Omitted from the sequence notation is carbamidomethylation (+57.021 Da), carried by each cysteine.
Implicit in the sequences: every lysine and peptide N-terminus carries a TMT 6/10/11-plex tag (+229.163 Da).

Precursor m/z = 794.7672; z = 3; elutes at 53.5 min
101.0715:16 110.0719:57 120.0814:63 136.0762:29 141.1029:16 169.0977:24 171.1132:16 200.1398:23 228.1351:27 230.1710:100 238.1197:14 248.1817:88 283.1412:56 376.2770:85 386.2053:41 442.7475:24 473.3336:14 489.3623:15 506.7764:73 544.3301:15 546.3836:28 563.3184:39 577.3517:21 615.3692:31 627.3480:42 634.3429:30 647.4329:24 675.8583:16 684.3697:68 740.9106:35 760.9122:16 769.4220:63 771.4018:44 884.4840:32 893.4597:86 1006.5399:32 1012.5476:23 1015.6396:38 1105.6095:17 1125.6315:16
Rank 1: FQEHLQLQNLGINPANIGF (confidence 99%)
Modified residues: only the fixed ones
Chemical formula: C106[13C]4H169N28[15N]O30
Monoisotopic mass: 2381.2695 Da
Precursor error: +4.3 ppm
Backbone bonds with an ion: 9 of 18
Protein: Clathrin heavy chain 1 (CLTC, Q00610)
Cleavage: one end was not made by the enzyme
Assignments: imm Q (101.0715) | imm H (110.0719) | imm F (120.0814) | int PA-CO (141.1029) | int PA (169.0977) | int LG (171.1132) | int NL-CO (200.1398) | int NL (228.1351) | tag ion (230.1710) | int NPA (283.1412) | b4++ (386.2053) | b5++ (442.7475) | b6++ (506.7764) | b7++ (563.3184) | b8++ (627.3480) | b3 (634.3429) | b9-NH3++ (675.8583) | b9++ (684.3697) | b10++ (740.9106) | b11-NH3++ (760.9122) | b11++ (769.4220) | b4 (771.4018) | b5 (884.4840) | b6 (1012.5476) | b7 (1125.6315)

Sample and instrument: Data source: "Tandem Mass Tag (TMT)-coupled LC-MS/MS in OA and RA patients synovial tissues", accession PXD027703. Sample origin: Homo sapiens. Sample conditions: run type: fraction series; material: synovial tissue; mixed groups: rheumatoid arthritis pools and osteoarthritis pools; extract: high pH reversed-phase peptide fraction. The proteins had been digested by trypsin. Instrument: Q Exactive (fragmentation by HCD).